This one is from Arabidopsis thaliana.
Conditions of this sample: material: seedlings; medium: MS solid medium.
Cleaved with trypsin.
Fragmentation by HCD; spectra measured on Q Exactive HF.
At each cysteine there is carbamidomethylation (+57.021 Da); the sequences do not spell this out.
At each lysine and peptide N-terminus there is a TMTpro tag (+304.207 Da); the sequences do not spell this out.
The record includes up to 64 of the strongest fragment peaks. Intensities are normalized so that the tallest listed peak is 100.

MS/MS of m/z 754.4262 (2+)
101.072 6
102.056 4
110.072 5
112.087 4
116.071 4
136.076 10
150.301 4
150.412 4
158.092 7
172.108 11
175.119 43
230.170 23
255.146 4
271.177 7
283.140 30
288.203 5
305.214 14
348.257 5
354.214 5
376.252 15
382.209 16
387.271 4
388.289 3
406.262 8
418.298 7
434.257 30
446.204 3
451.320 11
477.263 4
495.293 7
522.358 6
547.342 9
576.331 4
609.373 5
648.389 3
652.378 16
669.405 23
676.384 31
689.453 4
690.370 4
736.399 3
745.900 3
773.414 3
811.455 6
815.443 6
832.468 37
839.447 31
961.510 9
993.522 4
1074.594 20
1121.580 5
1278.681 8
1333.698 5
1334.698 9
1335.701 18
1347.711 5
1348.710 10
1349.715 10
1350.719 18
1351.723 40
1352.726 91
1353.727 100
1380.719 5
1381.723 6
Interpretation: EIEYPGQVLR (confident)
PTMs: only the fixed ones; Formula: C62[13C]7H111N15[15N]2O20; Monoisotopic mass: 1506.8367 Da; Mass error: +0.8 ppm; Backbone bonds with an ion: 8 of 9
Peak identities: {"175.119": "y1", "288.203": "y2", "387.271": "y3", "669.405": "y6", "832.468": "y7", "961.510": "y8", "1074.594": "y9", "434.257": "b1", "547.342": "b2", "676.384": "b3", "839.447": "b4", "993.522": "b6", "1121.580": "b7", "158.092": "y1-NH3", "271.177": "y2-NH3", "652.378": "y6-NH3", "815.443": "y7-NH3", "406.262": "a1", "648.389": "a3", "811.455": "a4", "283.140": "int(PGQ)", "382.209": "int(PGQV)", "446.204": "int(YPGQ)", "495.293": "int(PGQVL)", "101.072": "immonium Q", "102.056": "immonium E", "112.087": "immonium R-NH3", "136.076": "immonium Y", "305.214": "whole tag"}